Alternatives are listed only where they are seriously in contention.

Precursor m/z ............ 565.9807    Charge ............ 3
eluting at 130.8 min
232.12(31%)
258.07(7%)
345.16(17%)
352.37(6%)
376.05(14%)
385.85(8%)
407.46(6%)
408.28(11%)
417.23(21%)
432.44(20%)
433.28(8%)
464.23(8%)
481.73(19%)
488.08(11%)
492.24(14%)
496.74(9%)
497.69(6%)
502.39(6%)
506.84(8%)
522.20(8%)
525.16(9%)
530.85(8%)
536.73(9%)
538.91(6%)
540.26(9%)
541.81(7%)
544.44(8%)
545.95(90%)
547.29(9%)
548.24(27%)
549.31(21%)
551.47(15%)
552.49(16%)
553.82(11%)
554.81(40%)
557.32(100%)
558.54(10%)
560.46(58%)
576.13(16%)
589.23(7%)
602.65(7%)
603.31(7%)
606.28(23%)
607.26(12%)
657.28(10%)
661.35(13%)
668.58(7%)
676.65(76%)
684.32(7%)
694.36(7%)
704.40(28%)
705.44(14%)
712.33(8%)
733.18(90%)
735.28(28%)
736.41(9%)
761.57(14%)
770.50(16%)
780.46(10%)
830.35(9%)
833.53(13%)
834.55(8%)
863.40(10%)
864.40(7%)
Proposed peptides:
1. [TMT6plex]-LTIFEQENFLGR (confident)
Modified residues: a TMT 6/10/11-plex tag on the N-terminus; Elemental formula: C75[13C]4H123N18[15N]O22; Calculated mass: 1694.9195 Da; Precursor error: +0.5 ppm; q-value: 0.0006; Stretches of unproven order: L1-I3
Marked peaks:
m/z 232.12: y2
m/z 345.16: y3
m/z 492.24: y4
m/z 606.28: y5
m/z 735.28: y6
m/z 863.40: y7
m/z 432.44: y7(2+)
m/z 496.74: y8(2+)
m/z 557.32: b3
m/z 704.40: b4
m/z 833.53: b5
m/z 481.73: b6(2+)
m/z 545.95: b7(2+)
m/z 676.65: b9(2+)
m/z 733.18: b10(2+)
m/z 761.57: b11(2+)
m/z 589.23: y5-NH3
m/z 536.73: b7-H2O(2+)
m/z 705.44: b4 isotope
m/z 736.41: y6 isotope
m/z 834.55: b5 isotope
m/z 864.40: y7 isotope

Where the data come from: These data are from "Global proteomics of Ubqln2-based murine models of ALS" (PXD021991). Species listed for the study: Homo sapiens and Mus musculus. Sample details: material: hippocampus; tmt channels: Ubqln2 knockout and wild type littermates mixed; method: TMT10-plex SPS-MS3, Orbitrap Fusion; fraction: 2. Digestion: trypsin. Peptide fragmentation: CID. Fragment m/z values are accurate only to about 0.5.